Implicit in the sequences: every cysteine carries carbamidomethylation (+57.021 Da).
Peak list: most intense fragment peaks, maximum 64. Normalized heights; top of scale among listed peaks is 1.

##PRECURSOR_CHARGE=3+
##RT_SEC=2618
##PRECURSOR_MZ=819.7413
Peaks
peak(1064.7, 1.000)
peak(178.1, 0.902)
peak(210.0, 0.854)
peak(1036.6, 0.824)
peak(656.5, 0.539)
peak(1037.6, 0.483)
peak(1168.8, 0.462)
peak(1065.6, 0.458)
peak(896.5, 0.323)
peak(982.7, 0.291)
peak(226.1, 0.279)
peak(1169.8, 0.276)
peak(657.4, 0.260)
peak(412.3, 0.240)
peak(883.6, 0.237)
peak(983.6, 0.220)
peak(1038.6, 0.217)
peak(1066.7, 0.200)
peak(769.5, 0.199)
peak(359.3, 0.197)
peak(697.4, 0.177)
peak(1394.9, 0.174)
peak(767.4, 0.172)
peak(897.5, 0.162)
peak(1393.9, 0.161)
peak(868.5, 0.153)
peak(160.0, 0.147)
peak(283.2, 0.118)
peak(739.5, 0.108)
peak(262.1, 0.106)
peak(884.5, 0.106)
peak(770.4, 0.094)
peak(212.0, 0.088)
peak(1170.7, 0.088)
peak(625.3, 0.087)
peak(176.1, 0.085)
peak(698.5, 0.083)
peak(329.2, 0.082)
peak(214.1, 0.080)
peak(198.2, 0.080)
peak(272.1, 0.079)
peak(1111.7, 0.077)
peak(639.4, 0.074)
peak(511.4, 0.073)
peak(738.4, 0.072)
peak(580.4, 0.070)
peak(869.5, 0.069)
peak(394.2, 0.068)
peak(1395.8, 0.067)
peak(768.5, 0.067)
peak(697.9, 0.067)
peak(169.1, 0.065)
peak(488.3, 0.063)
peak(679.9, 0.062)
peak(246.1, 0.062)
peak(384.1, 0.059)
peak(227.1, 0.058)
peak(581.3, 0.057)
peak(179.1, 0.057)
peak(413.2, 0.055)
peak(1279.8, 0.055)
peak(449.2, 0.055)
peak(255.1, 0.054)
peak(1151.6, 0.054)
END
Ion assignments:
m/z 1064.7: b11
m/z 1036.6: a11
m/z 656.5: y6
m/z 1168.8: y11
m/z 1065.6: b11 M+1
m/z 896.5: b9
m/z 982.7: y9
m/z 1169.8: y11 M+1
m/z 657.4: y6 M+1
m/z 883.6: y8
m/z 983.6: y9 M+1
m/z 769.5: y7
m/z 359.3: y3
m/z 697.4: y13^2
m/z 1394.9: y13 M+1
m/z 767.4: b8
m/z 897.5: b9 M+1
m/z 1393.9: y13
m/z 868.5: a9
m/z 283.2: a3
m/z 739.5: a8
m/z 884.5: y8 M+1
m/z 770.4: y7 M+1
m/z 214.1: b2
m/z 1111.7: y10
m/z 738.4: b15^2
m/z 768.5: b8 M+1
m/z 488.3: y4
m/z 1279.8: y12-NH3
m/z 1151.6: y11-NH3
Proposed peptide: GRPQEAGAEPAPQGEVNLPAESPR
P(correct): 99%
Modifications: none | Molecular formula: C103H165N33O37 | Monoisotopic mass: 2456.2044 Da | Observed mass: 2456.202 Da | Residues whose order the peaks leave open: G1-R2, P3-A8, P10-A11, P12-Q13, P19-A20, S22-R24

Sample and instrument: Proteolytic enzyme: trypsin. MS/MS fragmentation: HCD. Fragment tolerance: 0.5 m/z.